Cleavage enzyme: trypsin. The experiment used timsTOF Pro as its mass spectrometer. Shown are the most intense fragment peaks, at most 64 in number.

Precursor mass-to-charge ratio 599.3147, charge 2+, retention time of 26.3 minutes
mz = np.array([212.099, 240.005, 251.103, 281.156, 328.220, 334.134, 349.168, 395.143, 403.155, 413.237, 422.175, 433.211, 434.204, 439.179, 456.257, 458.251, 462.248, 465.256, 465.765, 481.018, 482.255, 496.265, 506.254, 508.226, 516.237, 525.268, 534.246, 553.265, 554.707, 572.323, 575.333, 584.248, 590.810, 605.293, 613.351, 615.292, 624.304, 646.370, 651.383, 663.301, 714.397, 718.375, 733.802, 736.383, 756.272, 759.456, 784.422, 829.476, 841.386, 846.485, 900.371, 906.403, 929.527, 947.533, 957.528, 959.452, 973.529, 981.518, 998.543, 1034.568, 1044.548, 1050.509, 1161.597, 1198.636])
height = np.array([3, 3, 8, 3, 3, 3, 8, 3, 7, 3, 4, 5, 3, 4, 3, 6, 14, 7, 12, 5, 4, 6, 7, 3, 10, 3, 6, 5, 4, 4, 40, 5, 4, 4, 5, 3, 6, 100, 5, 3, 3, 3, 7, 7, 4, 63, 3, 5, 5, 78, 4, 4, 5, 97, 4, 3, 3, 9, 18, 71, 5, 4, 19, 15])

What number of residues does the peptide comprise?
Its length is 11 residues.

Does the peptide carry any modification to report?
No reportable modification.

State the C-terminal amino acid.
Lysine (K)

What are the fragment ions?
349.168 y3 +DSK | 462.248 y4 +I | 575.333 y5 +L | 646.370 y6 +A | 759.456 y7 +I | 846.485 y8 +S | 947.533 y9 +T | 1034.568 y10 +S | 251.103 b2 +YS | 439.179 b4 +TS | 736.383 b7 +IAL | 929.527 y9-H2O | 465.765 y9-NH3++ | 334.134 b3-H2O | 534.246 b5-H2O | 605.293 b6-H2O | 718.375 b7-H2O | 590.810 p-NH3++ | 413.237 internal-ALID

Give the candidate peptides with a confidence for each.
1. YSTSIALIDSK: high, 99%

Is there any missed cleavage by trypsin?
The peptide contains none.

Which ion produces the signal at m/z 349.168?
At m/z 349.168 the ion is y3, which denotes the last 3 residues (DSK), charge 1+.